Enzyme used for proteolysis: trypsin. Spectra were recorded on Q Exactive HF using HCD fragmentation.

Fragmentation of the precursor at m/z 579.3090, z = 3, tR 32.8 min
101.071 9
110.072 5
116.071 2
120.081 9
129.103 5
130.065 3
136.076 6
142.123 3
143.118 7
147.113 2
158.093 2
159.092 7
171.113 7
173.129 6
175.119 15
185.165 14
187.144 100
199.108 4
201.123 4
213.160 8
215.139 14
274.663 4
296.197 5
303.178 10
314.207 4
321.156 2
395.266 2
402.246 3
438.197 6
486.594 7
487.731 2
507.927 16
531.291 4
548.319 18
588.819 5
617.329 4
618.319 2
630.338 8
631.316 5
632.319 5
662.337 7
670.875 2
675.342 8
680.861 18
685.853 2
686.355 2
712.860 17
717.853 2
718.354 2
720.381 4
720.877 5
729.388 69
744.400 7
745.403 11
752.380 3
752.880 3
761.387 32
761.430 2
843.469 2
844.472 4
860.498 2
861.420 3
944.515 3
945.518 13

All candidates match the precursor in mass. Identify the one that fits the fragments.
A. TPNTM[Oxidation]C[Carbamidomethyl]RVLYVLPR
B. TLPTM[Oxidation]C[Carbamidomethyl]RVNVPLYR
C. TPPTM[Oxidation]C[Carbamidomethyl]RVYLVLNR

Best fit: B

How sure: firm
Peak assignments:
136.076,imm(Y)
158.093,y1-NH3
171.113,int(PT-CO)
175.119,y1
187.144,a2
199.108,int(PT)
215.139,b2
274.663,y4^2
321.156,y2-NH3
507.927,y12^3
531.291,y4-NH3
548.319,y4
588.819,y9^2
630.338,y10-CH4SO^2
662.337,y10^2
680.861,y11-CH4SO^2
712.860,y11^2
729.388,y12-CH4SO^2
744.400,y6-NH3
752.380,y12-H2O^2
752.880,y12-NH3^2
761.387,y12^2
761.430,y6
843.469,y7-NH3
860.498,y7